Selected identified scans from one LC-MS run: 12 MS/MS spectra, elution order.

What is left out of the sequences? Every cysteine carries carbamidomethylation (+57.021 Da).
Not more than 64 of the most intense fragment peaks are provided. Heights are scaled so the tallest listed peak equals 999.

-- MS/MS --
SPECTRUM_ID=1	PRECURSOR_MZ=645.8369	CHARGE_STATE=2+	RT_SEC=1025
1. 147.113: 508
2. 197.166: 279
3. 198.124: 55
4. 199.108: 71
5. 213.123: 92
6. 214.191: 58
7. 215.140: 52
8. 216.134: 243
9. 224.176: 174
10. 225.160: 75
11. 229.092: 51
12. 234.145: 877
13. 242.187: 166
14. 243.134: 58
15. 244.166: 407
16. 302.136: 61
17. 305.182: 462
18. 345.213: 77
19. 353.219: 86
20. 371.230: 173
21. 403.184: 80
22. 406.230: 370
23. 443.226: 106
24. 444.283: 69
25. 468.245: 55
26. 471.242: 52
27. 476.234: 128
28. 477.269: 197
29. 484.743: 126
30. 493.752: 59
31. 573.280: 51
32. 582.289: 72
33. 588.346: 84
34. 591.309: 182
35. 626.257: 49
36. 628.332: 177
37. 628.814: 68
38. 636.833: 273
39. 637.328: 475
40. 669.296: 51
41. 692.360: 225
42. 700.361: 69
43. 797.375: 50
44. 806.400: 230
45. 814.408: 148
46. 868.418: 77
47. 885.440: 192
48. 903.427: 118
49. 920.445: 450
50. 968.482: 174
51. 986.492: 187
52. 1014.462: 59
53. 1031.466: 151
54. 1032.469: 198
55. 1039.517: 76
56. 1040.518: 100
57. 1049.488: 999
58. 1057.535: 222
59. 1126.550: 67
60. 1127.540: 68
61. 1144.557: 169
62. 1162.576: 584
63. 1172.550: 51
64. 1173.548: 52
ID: KLENNTNATASK
Reliability: 99%
Peaks accounted for:
y1: 147.113
a2: 214.191
int. LE-CO: 215.140
y2-H2O: 216.134
b2-H2O: 224.176
b2-NH3: 225.160
int. NN: 229.092
y2: 234.145
b2: 242.187
int. LE: 243.134
y3: 305.182
b3-H2O: 353.219
b3: 371.230
y4: 406.230
b8²⁺: 443.226
b4-NH3: 468.245
y5: 477.269
b9-H2O²⁺: 484.743
b9²⁺: 493.752
y11-NH3²⁺: 573.280
b5-NH3: 582.289
y6: 591.309
prec-H2O²⁺: 636.833
prec-NH3²⁺: 637.328
y7: 692.360
b6: 700.361
b7-NH3: 797.375
y8: 806.400
b7: 814.408
b8-NH3: 868.418
b8: 885.440
y9-NH3: 903.427
y9: 920.445
b9-H2O: 968.482
b9: 986.492
y10-NH3: 1032.469
b10-H2O: 1039.517
y10: 1049.488
b10: 1057.535
b11-H2O: 1126.550
b11-NH3: 1127.540
b11: 1144.557
y11: 1162.576

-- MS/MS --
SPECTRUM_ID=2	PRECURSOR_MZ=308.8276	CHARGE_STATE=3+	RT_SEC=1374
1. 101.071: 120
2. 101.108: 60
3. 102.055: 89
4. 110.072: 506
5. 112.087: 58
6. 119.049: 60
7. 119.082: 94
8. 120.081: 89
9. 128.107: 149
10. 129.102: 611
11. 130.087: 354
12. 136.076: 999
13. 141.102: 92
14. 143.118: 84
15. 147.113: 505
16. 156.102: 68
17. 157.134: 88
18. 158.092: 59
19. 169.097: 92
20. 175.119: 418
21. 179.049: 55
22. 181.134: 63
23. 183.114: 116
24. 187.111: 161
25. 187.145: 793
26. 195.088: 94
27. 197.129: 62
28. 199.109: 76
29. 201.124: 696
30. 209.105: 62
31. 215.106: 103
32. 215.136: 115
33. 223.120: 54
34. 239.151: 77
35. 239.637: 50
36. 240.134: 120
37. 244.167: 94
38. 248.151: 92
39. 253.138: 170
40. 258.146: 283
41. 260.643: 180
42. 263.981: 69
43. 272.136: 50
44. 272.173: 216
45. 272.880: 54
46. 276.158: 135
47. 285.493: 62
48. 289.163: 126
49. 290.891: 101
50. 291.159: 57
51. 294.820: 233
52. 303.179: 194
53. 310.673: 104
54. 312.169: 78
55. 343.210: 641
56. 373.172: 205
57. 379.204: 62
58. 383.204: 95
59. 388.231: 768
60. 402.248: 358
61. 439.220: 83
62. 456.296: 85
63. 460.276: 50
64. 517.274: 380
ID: KEDLYEK
Reliability: 90%
Peaks accounted for:
a1: 101.108
E immonium: 102.055
y1-H2O: 129.102
y1-NH3: 130.087
Y immonium: 136.076
y1: 147.113
b2-H2O: 240.134
b2: 258.146
y2: 276.158
b3: 373.172
y3: 439.220

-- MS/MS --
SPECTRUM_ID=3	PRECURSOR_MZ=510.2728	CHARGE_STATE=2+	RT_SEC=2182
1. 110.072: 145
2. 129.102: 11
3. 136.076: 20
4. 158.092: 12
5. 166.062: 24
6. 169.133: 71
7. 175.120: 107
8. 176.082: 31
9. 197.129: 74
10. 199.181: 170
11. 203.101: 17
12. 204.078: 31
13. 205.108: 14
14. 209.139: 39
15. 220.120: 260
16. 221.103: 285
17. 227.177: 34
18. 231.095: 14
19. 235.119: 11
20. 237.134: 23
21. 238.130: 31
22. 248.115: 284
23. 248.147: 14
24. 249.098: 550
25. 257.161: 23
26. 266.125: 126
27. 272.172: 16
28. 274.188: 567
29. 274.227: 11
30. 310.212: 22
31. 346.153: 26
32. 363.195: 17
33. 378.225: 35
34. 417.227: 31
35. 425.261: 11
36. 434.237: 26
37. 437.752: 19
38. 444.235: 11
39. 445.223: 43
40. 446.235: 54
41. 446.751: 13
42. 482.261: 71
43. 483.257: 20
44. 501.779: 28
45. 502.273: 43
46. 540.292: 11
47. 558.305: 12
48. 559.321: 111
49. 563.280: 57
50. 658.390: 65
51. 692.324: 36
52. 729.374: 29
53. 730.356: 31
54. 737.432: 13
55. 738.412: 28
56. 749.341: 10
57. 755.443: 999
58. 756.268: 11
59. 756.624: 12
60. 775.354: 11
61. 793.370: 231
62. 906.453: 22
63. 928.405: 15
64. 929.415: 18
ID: LITEEASTR
Reliability: 99%
Peaks accounted for:
y1-NH3: 158.092
y1: 175.120
a2: 199.181
b2: 227.177
b3-H2O: 310.212
y4: 434.237
y8-NH3²⁺: 445.223
y5: 563.280
y6: 692.324
y7-H2O: 775.354
y7: 793.370
y8: 906.453

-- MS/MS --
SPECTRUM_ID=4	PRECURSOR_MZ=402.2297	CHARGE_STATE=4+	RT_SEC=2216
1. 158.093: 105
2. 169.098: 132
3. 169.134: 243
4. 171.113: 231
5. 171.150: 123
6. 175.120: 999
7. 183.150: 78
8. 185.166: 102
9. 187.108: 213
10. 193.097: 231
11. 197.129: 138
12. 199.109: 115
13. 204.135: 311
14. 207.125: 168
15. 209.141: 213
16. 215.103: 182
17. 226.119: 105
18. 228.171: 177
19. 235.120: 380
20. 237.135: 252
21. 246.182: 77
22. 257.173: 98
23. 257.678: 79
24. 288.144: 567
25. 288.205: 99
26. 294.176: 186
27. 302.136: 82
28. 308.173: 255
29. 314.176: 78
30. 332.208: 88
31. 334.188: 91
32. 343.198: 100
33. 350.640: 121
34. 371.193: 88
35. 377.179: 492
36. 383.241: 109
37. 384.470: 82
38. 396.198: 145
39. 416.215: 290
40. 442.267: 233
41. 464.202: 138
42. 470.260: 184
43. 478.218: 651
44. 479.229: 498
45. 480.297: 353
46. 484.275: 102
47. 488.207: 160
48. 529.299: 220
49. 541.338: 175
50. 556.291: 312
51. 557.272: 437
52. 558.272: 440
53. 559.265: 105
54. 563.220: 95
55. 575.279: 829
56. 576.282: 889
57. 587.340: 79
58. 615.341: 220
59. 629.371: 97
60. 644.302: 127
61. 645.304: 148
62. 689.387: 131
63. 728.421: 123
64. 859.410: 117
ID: APVVKPQDNLKPDGK
Reliability: 90%
Peaks accounted for:
b2: 169.098
y2-NH3: 187.108
y2: 204.135
y3-NH3: 302.136
y10³⁺: 371.193
y14⁴⁺: 384.470
y4: 416.215
y10²⁺: 556.291
b11-NH3²⁺: 587.340
Probable second peptide in the scan: VKVDVSPTSDR (3+), giving y1 175.120, b2 228.171, y3 377.179, b4 442.267, b5 541.338, y5 575.279

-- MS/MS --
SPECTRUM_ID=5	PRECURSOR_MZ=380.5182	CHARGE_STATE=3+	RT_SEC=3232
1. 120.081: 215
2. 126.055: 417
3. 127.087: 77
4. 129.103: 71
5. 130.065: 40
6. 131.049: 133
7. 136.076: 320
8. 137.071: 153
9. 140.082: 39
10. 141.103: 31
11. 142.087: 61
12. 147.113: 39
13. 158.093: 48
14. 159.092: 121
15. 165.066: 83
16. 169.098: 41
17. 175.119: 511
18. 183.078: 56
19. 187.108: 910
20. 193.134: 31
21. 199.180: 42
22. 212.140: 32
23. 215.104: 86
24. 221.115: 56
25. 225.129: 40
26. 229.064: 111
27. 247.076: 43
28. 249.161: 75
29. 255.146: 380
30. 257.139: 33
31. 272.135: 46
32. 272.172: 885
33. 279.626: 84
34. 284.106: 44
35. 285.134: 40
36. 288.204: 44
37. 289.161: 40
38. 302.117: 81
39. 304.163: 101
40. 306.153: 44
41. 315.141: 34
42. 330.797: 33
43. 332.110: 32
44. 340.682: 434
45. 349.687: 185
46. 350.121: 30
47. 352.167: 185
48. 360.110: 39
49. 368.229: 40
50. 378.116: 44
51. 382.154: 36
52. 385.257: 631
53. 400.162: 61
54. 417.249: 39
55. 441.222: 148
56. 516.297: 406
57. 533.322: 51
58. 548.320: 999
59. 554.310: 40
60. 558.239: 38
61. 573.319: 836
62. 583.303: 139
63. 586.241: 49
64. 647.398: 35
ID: HFDWLHER
Reliability: 90%
Peaks accounted for:
F immonium: 120.081
y1-NH3: 158.093
W immonium: 159.092
y1: 175.119
y3²⁺: 221.115
a2: 257.139
b2: 285.134
y2: 304.163
b3-H2O: 382.154
b3: 400.162
y3: 441.222
y4: 554.310
b4: 586.241

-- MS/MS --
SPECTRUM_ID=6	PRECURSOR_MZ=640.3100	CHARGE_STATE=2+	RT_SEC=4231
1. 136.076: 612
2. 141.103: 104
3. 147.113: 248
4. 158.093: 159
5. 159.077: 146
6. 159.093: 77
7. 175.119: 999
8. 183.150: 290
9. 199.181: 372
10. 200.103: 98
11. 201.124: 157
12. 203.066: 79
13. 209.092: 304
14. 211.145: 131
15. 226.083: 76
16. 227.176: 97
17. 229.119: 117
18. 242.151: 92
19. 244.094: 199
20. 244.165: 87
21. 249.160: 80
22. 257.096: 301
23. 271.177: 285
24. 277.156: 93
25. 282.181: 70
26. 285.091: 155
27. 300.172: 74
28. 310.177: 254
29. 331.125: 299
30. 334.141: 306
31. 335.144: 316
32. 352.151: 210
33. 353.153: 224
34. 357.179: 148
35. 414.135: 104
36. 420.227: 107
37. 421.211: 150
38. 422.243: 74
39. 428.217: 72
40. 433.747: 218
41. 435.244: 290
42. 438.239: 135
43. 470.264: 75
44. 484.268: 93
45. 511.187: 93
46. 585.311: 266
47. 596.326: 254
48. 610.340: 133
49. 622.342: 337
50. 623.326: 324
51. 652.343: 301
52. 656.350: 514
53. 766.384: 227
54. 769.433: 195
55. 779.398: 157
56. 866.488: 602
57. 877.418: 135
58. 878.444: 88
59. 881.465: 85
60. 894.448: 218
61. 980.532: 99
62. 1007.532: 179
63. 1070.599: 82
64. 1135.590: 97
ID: TGENVDELFQK
Reliability: 90%
Peaks accounted for:
y1: 147.113
b2: 159.077
y3: 422.243
y6: 779.398

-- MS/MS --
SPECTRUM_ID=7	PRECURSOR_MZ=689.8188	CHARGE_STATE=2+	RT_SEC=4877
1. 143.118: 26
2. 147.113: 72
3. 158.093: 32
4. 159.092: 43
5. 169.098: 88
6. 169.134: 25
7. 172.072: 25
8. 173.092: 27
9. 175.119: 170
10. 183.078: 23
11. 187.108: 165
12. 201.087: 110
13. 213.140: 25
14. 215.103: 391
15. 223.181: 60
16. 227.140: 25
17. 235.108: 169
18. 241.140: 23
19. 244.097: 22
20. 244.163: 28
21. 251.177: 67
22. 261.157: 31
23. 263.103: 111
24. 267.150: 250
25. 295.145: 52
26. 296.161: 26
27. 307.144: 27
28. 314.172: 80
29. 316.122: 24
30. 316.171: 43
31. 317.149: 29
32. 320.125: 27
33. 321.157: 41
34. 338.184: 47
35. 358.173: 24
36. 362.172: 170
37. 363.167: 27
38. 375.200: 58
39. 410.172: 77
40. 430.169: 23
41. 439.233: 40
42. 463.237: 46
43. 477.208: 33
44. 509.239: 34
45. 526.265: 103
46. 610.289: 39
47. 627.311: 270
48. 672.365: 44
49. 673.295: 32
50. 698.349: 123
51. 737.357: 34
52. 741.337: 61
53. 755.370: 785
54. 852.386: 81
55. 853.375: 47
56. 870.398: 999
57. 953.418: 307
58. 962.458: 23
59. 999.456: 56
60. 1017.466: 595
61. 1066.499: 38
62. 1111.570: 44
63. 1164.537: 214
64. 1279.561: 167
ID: VDFFDGATSTYR
Reliability: 99%
Peaks accounted for:
y1-NH3: 158.093
int. AT: 173.092
y1: 175.119
a2: 187.108
b2: 215.103
int. DF-CO: 235.108
int. DF: 263.103
int. FF-CO: 267.150
int. FF: 295.145
int. GATS: 317.149
int. FDG: 320.125
y2-NH3: 321.157
y2: 338.184
b3: 362.172
int. DFF: 410.172
y3: 439.233
b4: 509.239
y4: 526.265
y5-NH3: 610.289
y5: 627.311
y6: 698.349
y7-H2O: 737.357
y7: 755.370
y8-H2O: 852.386
b8: 853.375
y8: 870.398
y9-H2O: 999.456
y9: 1017.466
y10: 1164.537
y11: 1279.561

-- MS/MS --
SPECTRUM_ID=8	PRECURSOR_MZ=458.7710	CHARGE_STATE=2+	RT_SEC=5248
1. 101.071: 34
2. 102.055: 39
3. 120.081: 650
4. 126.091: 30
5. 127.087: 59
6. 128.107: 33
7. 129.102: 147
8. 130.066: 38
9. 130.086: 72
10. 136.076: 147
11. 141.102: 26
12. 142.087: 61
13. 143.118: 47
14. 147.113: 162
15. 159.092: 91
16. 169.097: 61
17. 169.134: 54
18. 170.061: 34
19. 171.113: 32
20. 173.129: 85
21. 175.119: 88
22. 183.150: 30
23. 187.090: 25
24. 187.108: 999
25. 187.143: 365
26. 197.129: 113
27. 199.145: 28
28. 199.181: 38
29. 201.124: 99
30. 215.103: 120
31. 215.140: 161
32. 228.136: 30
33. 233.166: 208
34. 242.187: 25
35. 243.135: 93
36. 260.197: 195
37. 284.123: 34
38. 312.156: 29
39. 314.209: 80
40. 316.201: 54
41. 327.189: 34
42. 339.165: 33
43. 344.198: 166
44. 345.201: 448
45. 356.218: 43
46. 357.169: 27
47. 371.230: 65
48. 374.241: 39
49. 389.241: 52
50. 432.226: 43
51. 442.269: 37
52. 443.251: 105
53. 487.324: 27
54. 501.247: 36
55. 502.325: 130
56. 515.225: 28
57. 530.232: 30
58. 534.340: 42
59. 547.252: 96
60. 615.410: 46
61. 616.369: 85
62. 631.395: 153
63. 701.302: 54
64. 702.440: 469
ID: DVSILELK
Reliability: 99%
Peaks accounted for:
E immonium: 102.055
y1-H2O: 129.102
y1-NH3: 130.086
y1: 147.113
a2: 187.108
b2: 215.103
y2-H2O: 242.187
y2: 260.197
b3-H2O: 284.123
int. SIL: 314.209
int. ILE: 356.218
y3-H2O: 371.230
y3: 389.241
int. SILE: 443.251
y4: 502.325
y5: 615.410
y6: 702.440

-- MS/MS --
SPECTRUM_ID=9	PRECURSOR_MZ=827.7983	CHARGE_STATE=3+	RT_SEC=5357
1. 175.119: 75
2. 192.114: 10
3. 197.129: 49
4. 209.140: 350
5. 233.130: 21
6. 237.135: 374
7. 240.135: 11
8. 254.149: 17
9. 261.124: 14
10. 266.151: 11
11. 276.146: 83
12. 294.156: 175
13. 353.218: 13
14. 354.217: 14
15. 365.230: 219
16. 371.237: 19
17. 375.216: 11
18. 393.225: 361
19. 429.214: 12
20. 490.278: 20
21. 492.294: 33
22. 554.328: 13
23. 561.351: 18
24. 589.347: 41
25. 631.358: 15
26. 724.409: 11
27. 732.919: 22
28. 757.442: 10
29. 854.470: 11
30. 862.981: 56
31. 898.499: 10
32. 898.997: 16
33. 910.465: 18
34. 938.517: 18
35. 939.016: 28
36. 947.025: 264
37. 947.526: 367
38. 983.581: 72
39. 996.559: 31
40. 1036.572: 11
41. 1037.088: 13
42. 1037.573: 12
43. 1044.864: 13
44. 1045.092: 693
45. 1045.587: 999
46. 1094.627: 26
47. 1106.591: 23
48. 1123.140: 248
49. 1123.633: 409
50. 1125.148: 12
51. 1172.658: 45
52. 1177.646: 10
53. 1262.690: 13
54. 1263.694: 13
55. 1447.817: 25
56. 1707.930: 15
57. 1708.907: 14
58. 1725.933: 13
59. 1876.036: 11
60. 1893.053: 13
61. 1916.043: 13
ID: HVGVPVPAPYPVAVDRPVPYPVR
Reliability: 99%
Peaks accounted for:
y1: 175.119
int. VP: 197.129
a2: 209.140
int. PY-CO: 233.130
b2: 237.135
int. GVP: 254.149
int. PY: 261.124
int. PAP: 266.151
b3-H2O: 276.146
b3: 294.156
int. VGVP: 353.218
y3-NH3: 354.217
a4: 365.230
y3: 371.237
b4-H2O: 375.216
b4: 393.225
int. PAPY: 429.214
b5: 490.278
y8²⁺: 492.294
a6: 561.351
b6: 589.347
y5: 631.358
y13-NH3²⁺: 724.409
y13²⁺: 732.919
b8: 757.442
y15-NH3²⁺: 854.470
y15²⁺: 862.981
y16²⁺: 898.499
y16²⁺ 13C: 898.997
y17-NH3²⁺: 938.517
y17-NH3²⁺ 13C: 939.016
y17²⁺: 947.025
y17²⁺ 13C: 947.526
y8: 983.581
y18²⁺: 996.559
y19-NH3²⁺: 1036.572
y19²⁺: 1045.092
y19²⁺ 13C: 1045.587
y20²⁺: 1094.627
y21²⁺: 1123.140
y21²⁺ 13C: 1123.633
y22²⁺: 1172.658
y13-NH3: 1447.817
y15-NH3: 1707.930
y17: 1893.053

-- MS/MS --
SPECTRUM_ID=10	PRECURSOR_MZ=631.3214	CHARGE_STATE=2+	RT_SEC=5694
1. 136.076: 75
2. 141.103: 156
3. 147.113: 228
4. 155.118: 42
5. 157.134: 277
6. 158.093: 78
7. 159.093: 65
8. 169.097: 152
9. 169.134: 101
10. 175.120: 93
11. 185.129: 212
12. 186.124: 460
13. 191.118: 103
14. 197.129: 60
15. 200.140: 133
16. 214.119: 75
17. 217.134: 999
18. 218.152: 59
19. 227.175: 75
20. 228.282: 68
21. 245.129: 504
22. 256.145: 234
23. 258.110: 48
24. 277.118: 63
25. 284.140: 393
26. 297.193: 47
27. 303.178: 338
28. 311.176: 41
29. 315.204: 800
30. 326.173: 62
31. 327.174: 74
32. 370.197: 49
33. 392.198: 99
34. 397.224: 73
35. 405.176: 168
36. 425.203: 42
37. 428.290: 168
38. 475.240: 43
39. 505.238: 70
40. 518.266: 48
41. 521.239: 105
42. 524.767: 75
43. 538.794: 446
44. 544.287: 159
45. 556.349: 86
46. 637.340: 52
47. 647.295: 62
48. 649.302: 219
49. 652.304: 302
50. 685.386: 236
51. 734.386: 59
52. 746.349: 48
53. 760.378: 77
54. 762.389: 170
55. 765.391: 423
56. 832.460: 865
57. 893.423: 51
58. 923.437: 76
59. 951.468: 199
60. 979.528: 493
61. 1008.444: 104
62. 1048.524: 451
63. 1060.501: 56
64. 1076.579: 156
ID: NVPWIFSDQR
Reliability: 99%
Peaks accounted for:
y1-NH3: 158.093
W immonium: 159.093
y1: 175.120
a2: 186.124
b2: 214.119
y2: 303.178
b3: 311.176
int. PWI: 397.224
y4: 505.238
y8²⁺: 524.767
y5: 652.304
int. PWIFSD: 746.349
y6: 765.391
y7: 951.468
y8: 1048.524
Probable second peptide in the scan: IAPFFEQLPAK (2+), giving y1 147.113, b2 185.129, y2 218.152, y3 315.204, y4 428.290, y5 556.349, y6 685.386, y7 832.460, y8 979.528, y9 1076.579

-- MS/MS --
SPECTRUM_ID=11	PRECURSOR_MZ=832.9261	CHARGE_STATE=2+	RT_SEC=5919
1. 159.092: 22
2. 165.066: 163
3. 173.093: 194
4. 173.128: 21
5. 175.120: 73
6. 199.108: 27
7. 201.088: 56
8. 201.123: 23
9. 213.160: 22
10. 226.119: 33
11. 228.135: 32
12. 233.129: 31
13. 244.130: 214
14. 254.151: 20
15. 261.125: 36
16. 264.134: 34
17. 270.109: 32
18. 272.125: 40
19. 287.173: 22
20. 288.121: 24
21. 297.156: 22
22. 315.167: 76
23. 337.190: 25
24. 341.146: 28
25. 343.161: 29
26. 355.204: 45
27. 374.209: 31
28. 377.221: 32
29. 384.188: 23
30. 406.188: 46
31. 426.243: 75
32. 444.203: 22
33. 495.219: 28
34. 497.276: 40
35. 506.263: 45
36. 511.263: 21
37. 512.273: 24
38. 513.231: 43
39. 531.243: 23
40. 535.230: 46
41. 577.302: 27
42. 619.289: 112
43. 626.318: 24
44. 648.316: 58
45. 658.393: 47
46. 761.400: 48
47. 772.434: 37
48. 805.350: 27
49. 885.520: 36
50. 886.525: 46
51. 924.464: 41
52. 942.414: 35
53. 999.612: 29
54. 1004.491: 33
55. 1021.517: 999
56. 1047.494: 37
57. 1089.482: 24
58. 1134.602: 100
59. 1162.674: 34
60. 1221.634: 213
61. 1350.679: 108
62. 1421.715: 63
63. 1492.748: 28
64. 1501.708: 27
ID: TAAAESLPYLLECAR
Reliability: 90%
Peaks accounted for:
b2: 173.093
int. SL-CO: 173.128
y1: 175.120
int. AE: 201.088
int. SL: 201.123
b3-H2O: 226.119
int. PY-CO: 233.129
b3: 244.130
int. PY: 261.125
int. AES-H2O: 270.109
int. AAE: 272.125
a4: 287.173
int. AES: 288.121
b4-H2O: 297.156
b4: 315.167
int. AAAE: 343.161
int. LPY: 374.209
y3: 406.188
y8²⁺: 511.263
b6-H2O: 513.231
b6: 531.243
y4: 535.230
b7-H2O: 626.318
y5: 648.316
y6: 761.400
y7: 924.464
y8-NH3: 1004.491
y8: 1021.517
y9: 1134.602
y10: 1221.634
y11: 1350.679
y12: 1421.715
y13: 1492.748

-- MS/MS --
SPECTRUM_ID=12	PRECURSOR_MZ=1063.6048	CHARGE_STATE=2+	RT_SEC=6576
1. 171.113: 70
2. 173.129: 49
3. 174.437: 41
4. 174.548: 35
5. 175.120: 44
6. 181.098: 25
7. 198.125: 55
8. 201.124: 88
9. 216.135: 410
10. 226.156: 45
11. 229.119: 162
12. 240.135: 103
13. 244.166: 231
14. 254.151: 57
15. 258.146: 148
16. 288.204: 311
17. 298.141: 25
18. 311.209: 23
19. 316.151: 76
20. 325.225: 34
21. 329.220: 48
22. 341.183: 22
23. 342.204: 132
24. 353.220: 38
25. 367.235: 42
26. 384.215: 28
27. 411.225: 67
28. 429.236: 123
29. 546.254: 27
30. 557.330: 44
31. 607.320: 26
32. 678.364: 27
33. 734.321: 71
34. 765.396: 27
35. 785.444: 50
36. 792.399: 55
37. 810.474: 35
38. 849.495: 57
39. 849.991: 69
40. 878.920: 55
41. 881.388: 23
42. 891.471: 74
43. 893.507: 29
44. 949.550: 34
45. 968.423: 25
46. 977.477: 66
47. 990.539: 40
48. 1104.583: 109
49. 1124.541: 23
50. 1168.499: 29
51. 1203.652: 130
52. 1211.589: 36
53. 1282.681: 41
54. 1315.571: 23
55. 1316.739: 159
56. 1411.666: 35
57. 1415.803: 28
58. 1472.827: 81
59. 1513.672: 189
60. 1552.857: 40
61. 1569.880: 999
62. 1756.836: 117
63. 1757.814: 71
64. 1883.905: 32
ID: IDLSKPGVIVNVVNAGFDLR
Reliability: 99%
Peaks accounted for:
y1: 175.120
int. SK-H2O: 198.125
a2: 201.124
int. SK: 216.135
int. KP: 226.156
b2: 229.119
int. PGV: 254.151
y2: 288.204
int. DLS-H2O: 298.141
int. LSK-H2O: 311.209
int. DLS: 316.151
int. LSK: 329.220
b3: 342.204
int. PGVI: 367.235
b4-H2O: 411.225
b4: 429.236
b5: 557.330
y5: 607.320
y6: 678.364
y15²⁺: 785.444
y7: 792.399
b8: 810.474
y16²⁺: 849.495
y16²⁺ 13C: 849.991
y8: 891.471
y18²⁺: 949.550
y9: 990.539
y10: 1104.583
y11: 1203.652
y12: 1316.739
y13: 1415.803
y14: 1472.827
y15-NH3: 1552.857
y15: 1569.880
Probable second peptide in the scan: GLSIPTFAESFPDKFMDPK (2+), giving b2 171.113, y2 244.166, b3 258.146, y6 765.396, y8 977.477, y9 1124.541, y12 1411.666, y15 1756.836, b17 1883.905

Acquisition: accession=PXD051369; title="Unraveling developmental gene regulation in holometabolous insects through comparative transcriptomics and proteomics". Sample from Bombyx mori. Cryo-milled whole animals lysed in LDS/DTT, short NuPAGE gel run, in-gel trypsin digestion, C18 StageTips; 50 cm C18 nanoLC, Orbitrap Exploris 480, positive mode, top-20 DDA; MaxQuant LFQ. Recorded for this sample: material: whole animal; time: pupa, day 3 post-pupation; stage: pupa. Proteins were digested with trypsin. Run on Orbitrap Exploris 480, fragmented with HCD.